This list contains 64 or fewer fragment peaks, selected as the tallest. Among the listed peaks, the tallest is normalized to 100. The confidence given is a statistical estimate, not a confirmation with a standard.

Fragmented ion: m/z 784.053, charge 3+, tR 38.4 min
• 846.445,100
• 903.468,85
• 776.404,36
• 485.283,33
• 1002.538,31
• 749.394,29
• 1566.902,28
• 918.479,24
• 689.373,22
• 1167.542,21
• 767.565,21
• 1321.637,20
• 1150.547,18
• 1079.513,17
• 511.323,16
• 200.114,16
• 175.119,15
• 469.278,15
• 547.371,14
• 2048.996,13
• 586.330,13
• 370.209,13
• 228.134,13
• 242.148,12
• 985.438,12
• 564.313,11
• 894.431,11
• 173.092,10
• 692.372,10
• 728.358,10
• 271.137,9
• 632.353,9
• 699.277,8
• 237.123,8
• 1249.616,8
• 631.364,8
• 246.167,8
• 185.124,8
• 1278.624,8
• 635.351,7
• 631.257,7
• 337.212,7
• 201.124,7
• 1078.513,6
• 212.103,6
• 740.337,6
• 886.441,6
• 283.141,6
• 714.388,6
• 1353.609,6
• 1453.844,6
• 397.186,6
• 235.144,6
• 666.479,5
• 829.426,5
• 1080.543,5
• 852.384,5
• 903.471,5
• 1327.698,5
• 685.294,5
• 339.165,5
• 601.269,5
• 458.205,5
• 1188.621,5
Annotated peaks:
- y5+, 564.31
- y6+, 635.35
- y7+, 692.37
- y8+, 749.39
- y9+, 846.45
- y10+, 903.47
- y11+, 1002.54
- b3+, 242.15
- b4+, 370.21
- b5+, 469.28
- b8+, 728.36
- b10+, 985.44
- y9-NH3+, 829.43
- y10-NH3+, 886.44
- y13-NH3+, 1249.62
- b12-H2O+, 1167.54
- internal VT, 201.12
- internal GPG, 212.10
- internal QV, 228.13
- internal PGGA, 283.14
- internal PC[Carbamidomethyl]VT, 458.21
First choice: VAAQVDSGPC[Carbamidomethyl]VTYVGPGGAGNFVK - firm, 99%
Modified residues: carbamidomethylation on C10
Elemental formula: C103H160N28O33S
Calculated mass: 2349.1423 Da
Explained intensity: 46%
Bonds covered: 12 of 23
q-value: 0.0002

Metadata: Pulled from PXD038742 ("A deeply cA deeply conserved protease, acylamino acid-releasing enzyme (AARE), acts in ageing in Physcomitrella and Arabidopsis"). Protonema extracts; anti-GFP (GFP-Trap) immunoprecipitation of Citrine-tagged AARE; SDS-PAGE band excision or on-bead trypsin digestion, C18 StageTips; nanoLC-MS/MS on Orbitrap Q Exactive Plus; Mascot and MaxQuant label-free quantification. Peptides were produced with trypsin as the protease.